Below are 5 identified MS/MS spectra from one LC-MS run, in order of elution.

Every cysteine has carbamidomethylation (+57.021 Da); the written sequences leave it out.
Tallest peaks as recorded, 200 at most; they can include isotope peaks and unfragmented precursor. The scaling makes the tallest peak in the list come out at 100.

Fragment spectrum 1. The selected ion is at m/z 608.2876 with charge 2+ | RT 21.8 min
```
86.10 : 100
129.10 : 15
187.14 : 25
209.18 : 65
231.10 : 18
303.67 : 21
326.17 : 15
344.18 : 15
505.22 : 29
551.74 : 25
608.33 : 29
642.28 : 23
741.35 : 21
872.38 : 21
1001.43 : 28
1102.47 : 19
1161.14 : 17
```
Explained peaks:
86.10 → imm. L/I
129.10 → y1-H2O+
187.14 → a2+
231.10 → int. TE
326.17 → b3-H2O+
344.18 → b3+
505.22 → y4+
551.74 → y9++
642.28 → y5+
741.35 → y6+
872.38 → y7+
1001.43 → y8+
1102.47 → y9+
Best hit: ITEMVHNEDK
Confidence: confident
Observed mass: 1214.561 Da

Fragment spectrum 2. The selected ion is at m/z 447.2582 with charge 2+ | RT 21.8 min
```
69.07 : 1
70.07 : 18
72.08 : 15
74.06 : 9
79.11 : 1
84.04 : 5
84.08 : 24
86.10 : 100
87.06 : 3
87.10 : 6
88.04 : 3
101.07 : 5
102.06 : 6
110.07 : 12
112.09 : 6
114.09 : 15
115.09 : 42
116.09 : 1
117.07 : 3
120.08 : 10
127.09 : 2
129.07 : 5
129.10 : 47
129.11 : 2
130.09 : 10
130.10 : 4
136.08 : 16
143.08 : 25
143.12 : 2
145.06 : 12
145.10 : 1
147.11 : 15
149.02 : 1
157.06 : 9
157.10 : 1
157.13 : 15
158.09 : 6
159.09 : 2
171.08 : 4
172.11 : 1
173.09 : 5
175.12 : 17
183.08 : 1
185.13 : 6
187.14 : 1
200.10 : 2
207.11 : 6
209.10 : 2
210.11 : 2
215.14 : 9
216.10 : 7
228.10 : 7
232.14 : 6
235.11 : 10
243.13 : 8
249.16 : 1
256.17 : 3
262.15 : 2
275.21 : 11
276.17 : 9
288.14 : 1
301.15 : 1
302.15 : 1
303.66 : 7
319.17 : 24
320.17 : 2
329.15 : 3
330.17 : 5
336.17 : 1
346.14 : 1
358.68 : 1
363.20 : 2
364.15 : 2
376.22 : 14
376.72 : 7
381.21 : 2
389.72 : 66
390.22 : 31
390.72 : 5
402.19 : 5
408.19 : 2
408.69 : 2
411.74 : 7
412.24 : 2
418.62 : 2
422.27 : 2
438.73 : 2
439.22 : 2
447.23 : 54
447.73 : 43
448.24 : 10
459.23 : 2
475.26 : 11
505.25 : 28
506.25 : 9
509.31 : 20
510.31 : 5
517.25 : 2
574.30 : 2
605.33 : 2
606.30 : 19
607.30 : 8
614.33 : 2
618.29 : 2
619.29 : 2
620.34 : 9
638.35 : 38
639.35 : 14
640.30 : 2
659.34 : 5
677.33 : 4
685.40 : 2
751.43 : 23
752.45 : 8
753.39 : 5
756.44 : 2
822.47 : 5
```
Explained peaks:
84.04 → imm. E-H2O
84.08 → imm. K-NH3
86.10 → imm. L/I
87.10 → imm. L/I isotope
102.06 → imm. E
115.09 → a2+
116.09 → a2+ isotope
120.08 → imm. F
129.10 → y1-H2O+
130.09 → y1-NH3+
130.10 → y1-H2O+ isotope
143.08 → b2+
147.11 → y1+
256.17 → b3+
275.21 → y2+
330.17 → int. IES
346.14 → int. ESF-H2O
363.20 → int. SFK
364.15 → int. ESF
376.22 → y6++
376.72 → y6++ isotope
411.74 → y7++
412.24 → y7++ isotope
422.27 → y3+
509.31 → y4+
510.31 → y4+ isotope
620.34 → y5-H2O+
638.35 → y5+
639.35 → y5+ isotope
751.43 → y6+
822.47 → y7+
Best hit: AAIESFKK
Confidence: confident
Observed mass: 892.502 Da

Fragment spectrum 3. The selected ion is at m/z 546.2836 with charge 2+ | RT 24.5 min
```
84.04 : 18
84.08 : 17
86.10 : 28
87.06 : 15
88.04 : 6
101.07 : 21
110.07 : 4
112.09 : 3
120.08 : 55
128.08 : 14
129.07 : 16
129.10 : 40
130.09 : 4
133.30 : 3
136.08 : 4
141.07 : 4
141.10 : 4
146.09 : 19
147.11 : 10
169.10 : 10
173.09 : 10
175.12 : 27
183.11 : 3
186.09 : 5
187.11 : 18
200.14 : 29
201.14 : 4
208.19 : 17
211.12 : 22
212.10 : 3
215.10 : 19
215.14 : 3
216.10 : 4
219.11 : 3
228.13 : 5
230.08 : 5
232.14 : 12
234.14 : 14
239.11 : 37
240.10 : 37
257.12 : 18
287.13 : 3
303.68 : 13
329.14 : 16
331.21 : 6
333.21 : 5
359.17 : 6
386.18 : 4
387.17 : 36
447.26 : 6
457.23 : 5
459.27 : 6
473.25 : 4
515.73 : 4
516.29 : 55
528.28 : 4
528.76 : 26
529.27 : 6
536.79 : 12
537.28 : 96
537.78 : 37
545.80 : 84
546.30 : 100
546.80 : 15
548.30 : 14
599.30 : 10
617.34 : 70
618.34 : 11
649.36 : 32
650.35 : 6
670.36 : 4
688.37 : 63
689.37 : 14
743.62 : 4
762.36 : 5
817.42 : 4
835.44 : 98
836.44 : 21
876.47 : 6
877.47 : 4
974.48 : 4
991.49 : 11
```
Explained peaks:
84.04 → imm. Q-NH3
101.07 → a1+
112.09 → imm. R-NH3
120.08 → imm. F
173.09 → int. AT
175.12 → y1+
186.09 → int. GQ
200.14 → int. QV-CO
201.14 → int. QV-CO isotope
219.11 → int. FA
228.13 → int. QV
232.14 → y2+
239.11 → b2-H2O+
240.10 → b2-NH3+
257.12 → b2+
287.13 → int. TGQ
331.21 → y3+
386.18 → b3-H2O+
387.17 → b3-NH3+
459.27 → y4+
473.25 → y9-H2O++
516.29 → y5+
537.28 → prec-H2O++
537.78 → prec-H2O++ isotope
617.34 → y6+
618.34 → y6+ isotope
670.36 → y7-H2O+
688.37 → y7+
689.37 → y7+ isotope
835.44 → y8+
836.44 → y8+ isotope
Best hit: QQFATGQVGR
Confidence: confident
Observed mass: 1090.553 Da

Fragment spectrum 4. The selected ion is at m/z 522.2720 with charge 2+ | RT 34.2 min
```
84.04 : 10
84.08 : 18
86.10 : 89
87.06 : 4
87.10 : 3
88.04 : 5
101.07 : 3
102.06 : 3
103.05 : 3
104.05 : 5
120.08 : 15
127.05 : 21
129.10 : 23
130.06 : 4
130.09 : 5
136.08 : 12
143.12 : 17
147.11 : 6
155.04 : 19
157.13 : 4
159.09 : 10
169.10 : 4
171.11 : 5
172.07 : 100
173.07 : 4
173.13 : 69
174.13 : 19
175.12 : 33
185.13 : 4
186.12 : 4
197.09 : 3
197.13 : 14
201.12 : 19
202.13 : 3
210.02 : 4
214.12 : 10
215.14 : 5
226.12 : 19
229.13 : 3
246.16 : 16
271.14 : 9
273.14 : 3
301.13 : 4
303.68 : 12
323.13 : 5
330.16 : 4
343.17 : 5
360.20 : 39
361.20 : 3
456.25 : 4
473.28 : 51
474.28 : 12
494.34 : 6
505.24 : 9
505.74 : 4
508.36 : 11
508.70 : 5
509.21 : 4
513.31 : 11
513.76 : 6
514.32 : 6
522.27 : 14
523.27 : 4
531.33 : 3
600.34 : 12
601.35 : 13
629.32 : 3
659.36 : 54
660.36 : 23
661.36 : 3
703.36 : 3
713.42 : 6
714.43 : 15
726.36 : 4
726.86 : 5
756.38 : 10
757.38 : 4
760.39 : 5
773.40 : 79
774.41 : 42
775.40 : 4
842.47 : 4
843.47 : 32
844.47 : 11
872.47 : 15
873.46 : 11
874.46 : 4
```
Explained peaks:
86.10 → imm. L/I
87.06 → imm. N
87.10 → imm. L/I isotope
155.04 → b2-NH3+
159.09 → imm. W
172.07 → b2+
173.07 → b2+ isotope
175.12 → y1+
186.12 → int. NV-CO
214.12 → int. NV
229.13 → y2-NH3+
246.16 → y2+
271.14 → b3+
343.17 → y3-NH3+
360.20 → y3+
361.20 → y3+ isotope
456.25 → y4-NH3+
473.28 → y4+
474.28 → y4+ isotope
513.76 → prec-NH3++
522.27 → prec++
659.36 → y5+
660.36 → y5+ isotope
756.38 → y6-NH3+
757.38 → y6-NH3+ isotope
773.40 → y6+
774.41 → y6+ isotope
872.47 → y7+
Best hit: GNVNWLNAR
Confidence: confident
Observed mass: 1042.529 Da

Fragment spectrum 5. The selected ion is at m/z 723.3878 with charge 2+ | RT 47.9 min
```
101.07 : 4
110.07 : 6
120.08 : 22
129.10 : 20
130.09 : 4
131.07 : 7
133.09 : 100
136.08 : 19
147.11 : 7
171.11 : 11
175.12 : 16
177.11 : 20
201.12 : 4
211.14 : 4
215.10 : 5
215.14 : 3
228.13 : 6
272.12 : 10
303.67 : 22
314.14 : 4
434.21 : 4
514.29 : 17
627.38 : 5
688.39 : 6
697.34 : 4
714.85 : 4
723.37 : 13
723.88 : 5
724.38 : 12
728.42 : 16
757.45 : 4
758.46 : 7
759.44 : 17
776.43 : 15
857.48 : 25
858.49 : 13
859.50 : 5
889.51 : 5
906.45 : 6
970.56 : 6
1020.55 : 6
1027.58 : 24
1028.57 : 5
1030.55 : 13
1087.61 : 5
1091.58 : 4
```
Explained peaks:
120.08 → imm. F
175.12 → y1+
215.10 → b2+
272.12 → b3+
514.29 → y4+
627.38 → y5+
728.42 → y6+
857.48 → y7+
858.49 → y7+ isotope
859.50 → y7+ 2nd isotope
970.56 → y8+
1027.58 → y9+
Best hit: VDGFGLETLPLER
Confidence: confident
Observed mass: 1444.761 Da

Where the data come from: The biological material was derived from Burkholderia sp. H5.7(2011). Proteolytic enzyme: trypsin. Spectra from Q Exactive.